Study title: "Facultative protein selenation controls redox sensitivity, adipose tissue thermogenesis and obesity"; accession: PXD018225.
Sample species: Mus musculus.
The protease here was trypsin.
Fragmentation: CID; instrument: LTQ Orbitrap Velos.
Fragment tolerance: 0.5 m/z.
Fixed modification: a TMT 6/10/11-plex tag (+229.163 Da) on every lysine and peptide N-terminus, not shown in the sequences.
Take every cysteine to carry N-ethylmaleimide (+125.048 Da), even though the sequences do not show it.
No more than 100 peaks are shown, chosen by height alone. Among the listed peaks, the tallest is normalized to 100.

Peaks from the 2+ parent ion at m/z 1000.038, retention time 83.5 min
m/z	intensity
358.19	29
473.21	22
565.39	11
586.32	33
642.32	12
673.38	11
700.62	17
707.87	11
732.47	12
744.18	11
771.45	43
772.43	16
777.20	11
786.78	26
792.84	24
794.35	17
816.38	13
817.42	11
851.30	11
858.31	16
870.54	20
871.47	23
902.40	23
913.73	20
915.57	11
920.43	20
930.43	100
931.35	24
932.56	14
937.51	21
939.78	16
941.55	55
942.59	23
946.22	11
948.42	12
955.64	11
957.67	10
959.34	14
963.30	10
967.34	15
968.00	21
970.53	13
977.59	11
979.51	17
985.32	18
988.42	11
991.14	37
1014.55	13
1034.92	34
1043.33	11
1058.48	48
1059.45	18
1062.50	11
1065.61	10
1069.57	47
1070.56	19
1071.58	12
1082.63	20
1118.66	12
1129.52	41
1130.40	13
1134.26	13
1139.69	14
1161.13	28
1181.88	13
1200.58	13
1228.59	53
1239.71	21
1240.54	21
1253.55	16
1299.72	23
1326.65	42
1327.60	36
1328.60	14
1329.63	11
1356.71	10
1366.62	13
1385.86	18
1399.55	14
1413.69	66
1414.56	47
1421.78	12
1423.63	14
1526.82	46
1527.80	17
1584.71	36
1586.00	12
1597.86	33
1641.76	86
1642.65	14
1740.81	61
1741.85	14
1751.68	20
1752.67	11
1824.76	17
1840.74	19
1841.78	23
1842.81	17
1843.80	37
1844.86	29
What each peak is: 358.19 b(1)+ | 473.21 y(5)+ | 586.32 y(6)+ | 673.38 b(3)+ | 771.45 y(8)+ | 772.43 y(8)+ M+1 | 870.54 y(9)+ | 902.40 a(6)+ | 930.43 b(6)+ | 931.35 b(6)+ M+1 | 941.55 y(10)+ | 942.59 y(10)+ M+1 | 991.14 precursor-H2O++ | 1058.48 b(7)+ | 1059.45 b(7)+ M+1 | 1069.57 y(11)+ | 1070.56 y(11)+ M+1 | 1129.52 b(8)+ | 1130.40 b(8)+ M+1 | 1200.58 a(9)+ | 1228.59 b(9)+ | 1239.71 y(13)+ | 1299.72 b(10)+ | 1326.65 y(14)+ | 1327.60 y(14)+ M+1 | 1413.69 y(15)+ or b(11)+ | 1526.82 b(12)+ | 1527.80 b(12)+ M+1 | 1597.86 b(13)+ | 1641.76 y(16)+ | 1642.65 y(16)+ M+1
Candidate sequences:
1) QCSSGLQAVANIAGGIR - firm, 99%
PTMs: only the fixed ones | Formula: C81[13C]4H144N25[15N]O27S | Monoisotopic mass: 1998.0519 Da | Explained intensity: 48% | Bond coverage: 11 of 16 | Precursor neutral mass: 1998.061 Da | Stretches of unproven order: C2-S3, G5-L6, G14-R17